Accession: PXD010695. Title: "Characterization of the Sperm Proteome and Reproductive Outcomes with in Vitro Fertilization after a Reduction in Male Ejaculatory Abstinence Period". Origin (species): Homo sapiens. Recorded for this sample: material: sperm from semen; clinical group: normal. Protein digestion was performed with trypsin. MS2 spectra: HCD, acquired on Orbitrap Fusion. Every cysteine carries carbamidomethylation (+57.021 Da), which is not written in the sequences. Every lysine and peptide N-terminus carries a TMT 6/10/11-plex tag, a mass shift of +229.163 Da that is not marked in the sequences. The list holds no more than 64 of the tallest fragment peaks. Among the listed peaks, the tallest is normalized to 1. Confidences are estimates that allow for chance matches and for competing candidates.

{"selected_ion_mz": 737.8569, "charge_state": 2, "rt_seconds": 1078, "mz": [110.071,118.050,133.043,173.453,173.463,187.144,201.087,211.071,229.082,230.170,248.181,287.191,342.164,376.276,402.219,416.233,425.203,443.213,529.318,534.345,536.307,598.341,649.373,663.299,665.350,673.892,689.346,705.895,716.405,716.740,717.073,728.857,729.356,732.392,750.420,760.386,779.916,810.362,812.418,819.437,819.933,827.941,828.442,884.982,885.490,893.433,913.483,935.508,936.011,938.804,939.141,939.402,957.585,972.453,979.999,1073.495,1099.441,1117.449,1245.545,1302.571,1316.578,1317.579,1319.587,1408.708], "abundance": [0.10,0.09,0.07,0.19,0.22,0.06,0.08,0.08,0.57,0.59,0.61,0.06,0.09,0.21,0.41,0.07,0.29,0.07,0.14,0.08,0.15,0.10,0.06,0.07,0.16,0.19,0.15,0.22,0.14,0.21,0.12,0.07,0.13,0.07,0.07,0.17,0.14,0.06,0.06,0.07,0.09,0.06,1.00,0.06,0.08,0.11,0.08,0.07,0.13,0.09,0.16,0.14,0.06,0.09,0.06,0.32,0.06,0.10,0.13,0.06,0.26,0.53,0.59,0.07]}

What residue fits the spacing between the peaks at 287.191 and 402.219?
The peaks are 115.028 apart, matching asparagine (N) with deamidation with residue mass 115.027.

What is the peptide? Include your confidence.
GN[+0.9840]TCFECK - very high, 99%

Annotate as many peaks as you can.
133.043 immonium C(cam) | 230.170 intact tag | 287.191 b1 | 376.276 y1 | 402.219 b2 | 536.307 y2 | 663.299 b4 | 665.350 y3 | 728.857 precursor-H2O^2 | 810.362 b5 | 812.418 y4 | 939.402 b6 | 972.453 y5 | 1073.495 y6 | 1099.441 b7

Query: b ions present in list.
b1, b2, b4, b5, b6 and b7.